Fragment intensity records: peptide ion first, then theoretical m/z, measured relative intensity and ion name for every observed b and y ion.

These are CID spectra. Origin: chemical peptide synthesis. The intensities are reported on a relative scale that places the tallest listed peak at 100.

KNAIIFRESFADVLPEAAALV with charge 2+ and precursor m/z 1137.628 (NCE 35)
(373.245 1) <y4>
(427.266 1) <b4>
(444.282 1) <y5>
(540.350 2) <b5>
(573.324 1) <y6>
(639.354 1) <b11²⁺>
(670.377 29) <y7>
(687.419 2) <b6>
(696.867 2) <b12²⁺>
(746.401 3) <b13²⁺>
(783.461 10) <y8>
(794.422 2) <y15²⁺>
(802.943 9) <b14²⁺>
(843.520 3) <b7>
(851.470 2) <b15²⁺>
(867.957 1) <y16²⁺>
(882.529 2) <y9>
(915.991 10) <b16²⁺>
(924.499 1) <y17²⁺>
(951.510 18) <b17²⁺>
(972.562 14) <b8>
(987.028 36) <b18²⁺>
(997.556 1) <y10>
(1016.559 1) <y19²⁺>
(1022.547 100) <b19²⁺>
(1059.595 6) <b9>
(1068.594 1) <y11>
(1073.581 7) <y20²⁺>
(1079.089 88) <b20²⁺>
(1206.663 8) <b10>
(1215.662 1) <y12>
(1277.700 10) <b11>
(1302.694 1) <y13>
(1392.727 24) <b12>
(1431.737 1) <y14>
(1491.795 26) <b13>
(1587.838 5) <y15>
(1604.880 88) <b14>
(1701.932 1) <b15>
(1734.906 3) <y16>
(1830.975 3) <b16>
(1847.990 2) <y17>
(1902.012 1) <b17>
(1961.074 1) <y18>
(1973.049 1) <b18>

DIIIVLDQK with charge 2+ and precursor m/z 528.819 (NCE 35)
(229.118 54) <b2>
(252.145 1) <y4²⁺>
(275.171 9) <y2>
(342.202 63) <b3>
(358.221 1) <y6²⁺>
(390.198 89) <y3>
(414.763 38) <y7²⁺>
(455.286 53) <b4>
(471.305 1) <y8²⁺>
(503.282 46) <y4>
(554.355 46) <b5>
(602.351 78) <y5>
(667.439 71) <b6>
(715.435 100) <y6>
(782.466 7) <b7>
(828.519 88) <y7>
(910.524 5) <b8>

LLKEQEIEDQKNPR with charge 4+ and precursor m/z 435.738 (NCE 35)
(136.589 1) <y2²⁺>
(172.108 1) <y4³⁺>
(175.119 2) <y1>
(178.139 1) <b3²⁺>
(193.611 1) <y3²⁺>
(214.794 1) <y5³⁺>
(227.175 26) <b2>
(242.660 4) <b4²⁺>
(257.658 2) <y4²⁺>
(272.172 14) <y2>
(296.151 1) <y7³⁺>
(306.689 2) <b5²⁺>
(333.845 3) <y8³⁺>
(355.270 3) <b3>
(371.211 9) <b6²⁺>
(376.860 1) <y9³⁺>
(379.201 16) <y6²⁺>
(386.215 23) <y3>
(419.546 2) <y10³⁺>
(427.753 1) <b7²⁺>
(443.723 11) <y7²⁺>
(452.245 1) <b11³⁺>
(462.560 1) <y11³⁺>
(484.313 5) <b4>
(490.260 1) <b12³⁺>
(492.274 3) <b8²⁺>
(500.265 100) <y8²⁺>
(514.310 5) <y4>
(522.611 1) <b13³⁺>
(564.786 23) <y9²⁺>
(612.372 6) <b5>
(613.817 4) <b10²⁺>
(628.815 7) <y10²⁺>
(642.368 1) <y5>
(677.864 2) <b11²⁺>
(693.336 38) <y11²⁺>
(741.414 11) <b6>
(757.384 4) <y12²⁺>
(757.395 4) <y6>
(854.498 7) <b7>
(886.438 1) <y7>
(983.541 1) <b8>
(999.522 1) <y8>
(1098.568 1) <b9>
(1128.564 1) <y9>
(1226.626 1) <b10>

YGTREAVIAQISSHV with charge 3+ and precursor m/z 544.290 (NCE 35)
(215.108 7) <y4²⁺>
(221.092 1) <b2>
(255.145 10) <y2>
(271.650 1) <y5²⁺>
(304.145 1) <b5²⁺>
(322.140 1) <b3>
(335.680 7) <y6²⁺>
(339.664 1) <b6²⁺>
(342.177 21) <y3>
(371.198 16) <y7²⁺>
(389.198 10) <b7²⁺>
(429.209 75) <y4>
(445.740 29) <b8²⁺>
(477.274 11) <y9²⁺>
(478.241 9) <b4>
(481.259 34) <b9²⁺>
(512.793 13) <y10²⁺>
(577.314 1) <y11²⁺>
(601.830 80) <b11²⁺>
(607.283 1) <b5>
(645.346 23) <b12²⁺>
(655.365 2) <y12²⁺>
(670.352 37) <y6>
(678.321 8) <b6>
(688.862 3) <b13²⁺>
(705.889 1) <y13²⁺>
(734.399 2) <y14²⁺>
(741.389 26) <y7>
(757.392 100) <b14²⁺>
(777.389 33) <b7>
(854.473 7) <y8>
(890.473 21) <b8>
(953.541 1) <y9>
(961.510 8) <b9>
(1089.569 6) <b10>
(1153.621 1) <y11>

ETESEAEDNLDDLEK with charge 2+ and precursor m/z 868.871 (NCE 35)
(276.155 3) <y2>
(360.140 3) <b3>
(389.239 6) <y3>
(423.714 1) <y7²⁺>
(447.172 1) <b4>
(481.227 1) <y8²⁺>
(504.266 15) <y4>
(545.749 1) <y9²⁺>
(576.215 7) <b5>
(581.267 3) <y10²⁺>
(619.293 40) <y5>
(645.788 1) <y11²⁺>
(647.252 9) <b6>
(689.304 7) <y12²⁺>
(732.377 19) <y6>
(753.826 13) <y13²⁺>
(776.294 12) <b7>
(804.350 1) <y14²⁺>
(846.420 34) <y7>
(891.321 7) <b8>
(961.447 80) <y8>
(1005.364 3) <b9>
(1090.490 66) <y9>
(1118.448 12) <b10>
(1161.527 100) <y10>
(1233.475 10) <b11>
(1290.570 19) <y11>
(1348.502 5) <b12>
(1377.602 23) <y12>
(1461.586 7) <b13>
(1506.644 4) <y13>
(1590.629 11) <b14>

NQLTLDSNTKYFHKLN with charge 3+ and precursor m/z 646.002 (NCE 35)
(243.109 12) <b2>
(246.145 1) <y2>
(256.153 1) <y4²⁺>
(329.687 1) <y5²⁺>
(356.193 5) <b3>
(374.240 1) <y3>
(411.219 1) <y6²⁺>
(457.241 2) <b4>
(475.266 1) <y7²⁺>
(511.299 2) <y4>
(525.790 1) <y8²⁺>
(558.288 1) <b10²⁺>
(570.325 1) <b5>
(626.328 7) <y10²⁺>
(639.820 1) <b11²⁺>
(658.367 1) <y5>
(683.841 10) <y11²⁺>
(685.352 3) <b6>
(713.354 1) <b12²⁺>
(740.383 14) <y12²⁺>
(772.384 1) <b7>
(781.884 6) <b13²⁺>
(790.907 50) <y13²⁺>
(821.430 2) <y6>
(845.931 1) <b14²⁺>
(847.449 100) <y14²⁺>
(886.427 1) <b8>
(902.473 3) <b15²⁺>
(911.478 1) <y15²⁺>
(949.525 1) <y7>
(987.474 1) <b9>
(1050.573 1) <y8>
(1115.569 1) <b10>
(1164.616 1) <y9>
(1251.648 1) <y10>
(1278.632 1) <b11>
(1366.675 1) <y11>

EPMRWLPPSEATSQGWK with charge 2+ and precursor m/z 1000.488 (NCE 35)
(333.192 1) <y2>
(358.143 1) <b3>
(390.214 5) <y3>
(497.235 1) <y9²⁺>
(504.260 1) <b8²⁺>
(514.244 2) <b4>
(518.272 3) <y4>
(547.776 1) <b9²⁺>
(594.288 1) <y11²⁺>
(605.304 6) <y5>
(612.298 1) <b10²⁺>
(698.340 2) <b12²⁺>
(700.324 6) <b5>
(706.352 8) <y6>
(741.856 2) <b13²⁺>
(743.870 1) <y13²⁺>
(777.389 13) <y7>
(805.885 2) <b14²⁺>
(813.408 64) <b6>
(821.920 7) <y14²⁺>
(834.396 4) <b15²⁺>
(887.441 11) <y15²⁺>
(906.432 5) <y8>
(910.460 8) <b7>
(927.436 51) <b16²⁺>
(993.464 6) <y9>
(1007.513 1) <b8>
(1090.516 9) <y10>
(1094.545 4) <b9>
(1187.569 100) <y11>
(1223.588 10) <b10>
(1294.625 4) <b11>
(1300.653 3) <y12>
(1395.673 5) <b12>
(1482.705 3) <b13>
(1486.733 4) <y13>
(1610.763 6) <b14>
(1642.834 1) <y14>
(1667.785 4) <b15>
(1773.874 1) <y15>
(1853.864 3) <b16>
(1870.927 1) <y16>

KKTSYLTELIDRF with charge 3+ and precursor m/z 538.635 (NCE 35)
(166.086 4) <y1>
(223.142 1) <b4²⁺>
(257.197 1) <b2>
(275.653 5) <y4²⁺>
(322.187 10) <y2>
(332.195 7) <y5²⁺>
(358.245 2) <b3>
(361.216 9) <b6²⁺>
(396.716 2) <y6²⁺>
(411.740 15) <b7²⁺>
(437.214 53) <y3>
(445.277 3) <b4>
(447.240 17) <y7²⁺>
(476.261 40) <b8²⁺>
(503.782 2) <y8²⁺>
(532.803 24) <b9²⁺>
(550.298 100) <y4>
(585.314 1) <y9²⁺>
(589.345 47) <b10²⁺>
(608.340 5) <b5>
(628.830 1) <y10²⁺>
(646.858 9) <b11²⁺>
(663.382 60) <y5>
(679.354 1) <y11²⁺>
(721.424 22) <b6>
(724.909 53) <b12²⁺>
(743.401 5) <y12²⁺>
(792.425 23) <y6>
(822.472 12) <b7>
(893.473 12) <y7>
(951.515 8) <b8>
(1006.557 1) <y8>
(1064.599 2) <b9>
(1177.683 1) <b10>

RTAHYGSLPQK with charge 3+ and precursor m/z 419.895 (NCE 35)
(138.089 1) <y2²⁺>
(147.113 6) <y1>
(165.100 1) <b3²⁺>
(186.616 1) <y3²⁺>
(233.630 36) <b4²⁺>
(243.158 1) <y4²⁺>
(258.156 3) <b2>
(275.171 2) <y2>
(286.674 1) <y5²⁺>
(315.161 23) <b5²⁺>
(315.184 23) <y6²⁺>
(329.193 26) <b3>
(343.672 20) <b6²⁺>
(372.224 27) <y3>
(387.188 28) <b7²⁺>
(396.716 30) <y7²⁺>
(443.730 21) <b8²⁺>
(465.246 3) <y8²⁺>
(466.252 100) <b4>
(485.308 5) <y4>
(492.257 8) <b9²⁺>
(500.764 13) <y9²⁺>
(551.288 1) <y10²⁺>
(556.286 22) <b10²⁺>
(572.340 17) <y5>
(629.315 60) <b5>
(629.362 60) <y6>
(686.337 2) <b6>
(773.369 2) <b7>
(792.425 18) <y7>
(886.453 15) <b8>
(929.484 1) <y8>
(983.506 1) <b9>
(1000.521 1) <y9>
(1101.569 1) <y10>
(1111.564 1) <b10>

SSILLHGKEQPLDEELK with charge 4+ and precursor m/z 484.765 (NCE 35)
(147.113 6) <y1>
(175.071 13) <b2>
(195.123 1) <y3²⁺>
(259.645 1) <y4²⁺>
(260.197 22) <y2>
(279.504 1) <b8³⁺>
(288.155 2) <b3>
(317.158 3) <y5²⁺>
(326.195 2) <b6²⁺>
(354.706 1) <b7²⁺>
(365.205 1) <b10³⁺>
(373.700 1) <y6²⁺>
(389.239 2) <y3>
(397.556 5) <b11³⁺>
(401.239 2) <b4>
(410.219 2) <y10³⁺>
(418.753 2) <b8²⁺>
(422.227 13) <y7²⁺>
(473.593 5) <b13³⁺>
(474.912 4) <y12³⁺>
(514.324 1) <b5>
(516.607 5) <b14³⁺>
(518.282 8) <y4>
(550.777 100) <y9²⁺>
(559.621 10) <b15³⁺>
(595.830 6) <b11²⁺>
(597.316 3) <b16³⁺>
(614.825 7) <y10²⁺>
(633.309 45) <y5>
(643.335 18) <y11²⁺>
(651.382 1) <b6>
(652.372 3) <b12²⁺>
(708.404 1) <b7>
(709.886 3) <b13²⁺>
(711.865 16) <y12²⁺>
(746.393 3) <y6>
(768.407 11) <y13²⁺>
(774.407 11) <b14²⁺>
(824.949 3) <y14²⁺>
(836.499 1) <b8>
(838.928 4) <b15²⁺>
(843.446 7) <y7>
(881.491 1) <y15²⁺>
(971.504 1) <y8>
(1100.547 1) <y9>
(1228.642 1) <y10>
(1285.663 1) <y11>